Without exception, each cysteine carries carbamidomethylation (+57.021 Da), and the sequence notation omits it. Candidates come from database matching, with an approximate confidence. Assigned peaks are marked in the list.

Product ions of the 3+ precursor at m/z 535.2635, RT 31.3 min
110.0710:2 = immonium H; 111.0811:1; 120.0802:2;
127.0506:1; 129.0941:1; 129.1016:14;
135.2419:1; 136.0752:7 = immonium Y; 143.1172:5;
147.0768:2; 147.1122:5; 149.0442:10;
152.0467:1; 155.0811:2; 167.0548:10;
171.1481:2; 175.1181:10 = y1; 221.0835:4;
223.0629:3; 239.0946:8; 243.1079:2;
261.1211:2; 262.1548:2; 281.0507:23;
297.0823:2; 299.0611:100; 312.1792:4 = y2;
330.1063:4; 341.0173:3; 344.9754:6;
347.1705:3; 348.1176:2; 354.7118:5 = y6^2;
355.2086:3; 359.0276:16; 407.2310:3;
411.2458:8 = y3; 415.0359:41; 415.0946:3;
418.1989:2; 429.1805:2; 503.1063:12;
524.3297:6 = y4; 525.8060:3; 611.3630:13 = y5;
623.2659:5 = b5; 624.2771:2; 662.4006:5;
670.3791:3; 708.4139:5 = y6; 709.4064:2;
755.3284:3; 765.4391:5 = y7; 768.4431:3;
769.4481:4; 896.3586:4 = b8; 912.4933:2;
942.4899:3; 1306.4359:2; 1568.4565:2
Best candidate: KSEYDESGPSIVHR (secure, 99%)
Intensity explained: 18%
Backbone bonds with an ion: 8 of 13
Protein match: Actin-7 (ACT7, P53492)
Measured neutral mass: 1602.769 Da
Order not fixed by the main ion series: K1-D5, E6-S7

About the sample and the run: Organism: Arabidopsis thaliana. Recorded for this sample: genotype: PRR9:PRR9-GFP transgenic; material: seedlings; treatment: blue light 40 µmol m-2 s-1; time: 5 h blue light from ZT0 (ZT5); medium: MS medium with 3% sucrose; extract: GFP-Trap immunoprecipitation of PRR9-GFP, on-bead trypsin digest. The digesting enzyme was trypsin. Spectra from Orbitrap Fusion Lumos, fragmentation method HCD.